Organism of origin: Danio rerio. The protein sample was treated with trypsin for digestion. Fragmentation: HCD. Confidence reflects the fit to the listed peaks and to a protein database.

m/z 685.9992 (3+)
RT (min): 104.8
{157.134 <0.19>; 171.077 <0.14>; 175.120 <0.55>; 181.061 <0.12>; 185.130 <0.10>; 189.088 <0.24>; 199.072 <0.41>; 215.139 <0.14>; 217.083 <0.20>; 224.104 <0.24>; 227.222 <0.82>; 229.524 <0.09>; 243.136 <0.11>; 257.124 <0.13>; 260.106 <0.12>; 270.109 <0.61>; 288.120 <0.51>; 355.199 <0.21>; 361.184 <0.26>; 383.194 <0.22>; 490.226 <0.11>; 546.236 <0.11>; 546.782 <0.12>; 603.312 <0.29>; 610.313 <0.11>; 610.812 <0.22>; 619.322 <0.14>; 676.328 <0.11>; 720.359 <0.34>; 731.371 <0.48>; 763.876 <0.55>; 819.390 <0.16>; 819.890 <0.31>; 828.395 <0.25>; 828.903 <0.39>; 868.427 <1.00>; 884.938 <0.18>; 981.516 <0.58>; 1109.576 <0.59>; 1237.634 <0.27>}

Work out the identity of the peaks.
y(7) (868.427), b(3)-H2O (270.109), y(9) (1109.576), y(8) (981.516), y(13) 2+ (763.876), y(1) (175.120), b(3) (288.120), y(6) (731.371), b(2)-H2O (199.072), y(14) 2+ iso1 (828.903), y(12) 2+ (720.359), y(14)-NH3 2+ (819.890), y(5) (603.312), y(10) (1237.634), y(3) (361.184), y(14) 2+ (828.395), a(2) (189.088), y(10)-NH3 2+ (610.812), b(4)-H2O (383.194), b(2) (217.083), AL-CO internal (157.134), y(15) 2+ (884.938), y(14)-H2O 2+ (819.390), y(10) 2+ (619.322), LE-CO internal (215.139), QQ internal (257.124), y(9)-NH3 2+ (546.782), MQ internal (260.106), y(11)-NH3 2+ (676.328), y(4) (490.226), LE internal (243.136), y(10)-H2O 2+ (610.313), AL internal (185.130)

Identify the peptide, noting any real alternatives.
ESALESAMQQLHQLEADR, almost certain, 99%

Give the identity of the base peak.
Identity of m/z 868.427: y(7) - the last 7 residues (HQLEADR), charge 1+.

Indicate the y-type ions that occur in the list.
y1, y3, y4, y5, y6, y7, y8, y9, y10, y12, y13, y14 and y15.

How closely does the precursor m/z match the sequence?
Calculated m/z: 685.9970; error: +3.2 ppm.

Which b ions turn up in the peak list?
b2 and b3.